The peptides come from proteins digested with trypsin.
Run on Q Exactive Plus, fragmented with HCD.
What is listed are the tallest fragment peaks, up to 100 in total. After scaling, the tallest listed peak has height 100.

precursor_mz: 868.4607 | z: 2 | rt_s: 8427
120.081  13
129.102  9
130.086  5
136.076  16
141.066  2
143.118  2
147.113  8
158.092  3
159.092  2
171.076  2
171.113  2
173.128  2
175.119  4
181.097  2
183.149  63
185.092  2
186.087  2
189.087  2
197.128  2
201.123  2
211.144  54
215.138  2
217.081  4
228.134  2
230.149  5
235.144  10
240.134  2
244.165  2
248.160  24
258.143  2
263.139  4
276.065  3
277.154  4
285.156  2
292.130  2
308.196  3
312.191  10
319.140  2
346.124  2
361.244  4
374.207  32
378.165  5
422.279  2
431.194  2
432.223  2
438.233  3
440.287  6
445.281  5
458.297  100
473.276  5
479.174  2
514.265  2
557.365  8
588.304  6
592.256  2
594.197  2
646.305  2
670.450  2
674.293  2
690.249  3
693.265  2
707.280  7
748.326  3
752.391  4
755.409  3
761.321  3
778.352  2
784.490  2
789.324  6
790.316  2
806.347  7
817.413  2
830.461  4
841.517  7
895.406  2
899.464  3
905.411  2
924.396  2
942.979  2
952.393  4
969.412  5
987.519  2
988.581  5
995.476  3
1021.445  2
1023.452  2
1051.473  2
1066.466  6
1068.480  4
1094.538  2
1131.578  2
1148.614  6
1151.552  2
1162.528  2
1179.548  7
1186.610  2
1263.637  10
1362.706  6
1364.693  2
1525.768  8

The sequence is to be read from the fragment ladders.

Charge 2+ and m/z 868.4607 put the neutral mass of the precursor at 1734.907 Da.

The y-ion series, read from the C-terminus, with a start of 19.018 (water plus a proton):
y1 147.113: +128.095 = K
y2 248.160: +101.047 = T
y3 361.244: +113.084 = L/I
y4 458.297: +97.053 = P
y5 557.365: +99.068 = V
y6 670.450: +113.085 = L/I
y7 784.490: +114.040 = N
y8 841.517: +57.027 = G
y9 988.581: +147.064 = F
y10 1148.614: +160.033 = C(+57.02)
y11 1263.637: +115.023 = D
y12 1362.706: +99.069 = V
y13 1525.768: +163.062 = Y
From the last y ion up to MH+: 210.15 = a gap (could be L/I + P, in either order)

Reading the b ions from the N-terminus, with a proton (1.007) as the start:
b2 211.144: +210.137 = a gap (could be L/I + P, in either order)
b3 374.207: +163.063 = Y
b4 473.276: +99.069 = V
b5 588.304: +115.028 = D
b6 748.326: +160.022 = C(+57.02)
b7 895.406: +147.080 = F
b9 1066.466: +171.060 = a gap (could be G + N, in either order)
b10 1179.548: +113.082 = L/I

Reading, N- to C-terminus: {210.137}YVDC[+57.0215]FGNLVPLTK (unresolved stretches are given as masses). Each L may be isoleucine.

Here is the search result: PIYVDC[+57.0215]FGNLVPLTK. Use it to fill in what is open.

210.137 = PI (calculated 210.137)
Its calculated mass is 1734.901 Da, and the precursor gives 1734.907.

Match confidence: 99%
Ion assignments:
- imm. F, 120.081
- y1-H2O, 129.102
- y1-NH3, 130.086
- imm. Y, 136.076
- y1, 147.113
- a2, 183.149
- internal VP, 197.128
- b2, 211.144
- internal LT, 215.138
- internal NL, 228.134
- y2-H2O, 230.149
- internal YV-CO, 235.144
- y2, 248.160
- internal YV, 263.139
- internal DC[+57.0215], 276.065
- internal IY, 277.154
- internal GNL, 285.156
- internal PLT, 312.191
- internal FGN, 319.140
- y3, 361.244
- b3, 374.207
- internal YVD, 378.165
- internal FGNL, 432.223
- y4-H2O, 440.287
- a4, 445.281
- y4, 458.297
- b4, 473.276
- y5, 557.365
- b5, 588.304
- y6, 670.450
- b6, 748.326
- y7, 784.490
- y8, 841.517
- b7, 895.406
- y9, 988.581
- b9, 1066.466
- y10-NH3, 1131.578
- y10, 1148.614
- a10, 1151.552
- b10-NH3, 1162.528
- b10, 1179.548
- y11, 1263.637
- y12, 1362.706
- y13, 1525.768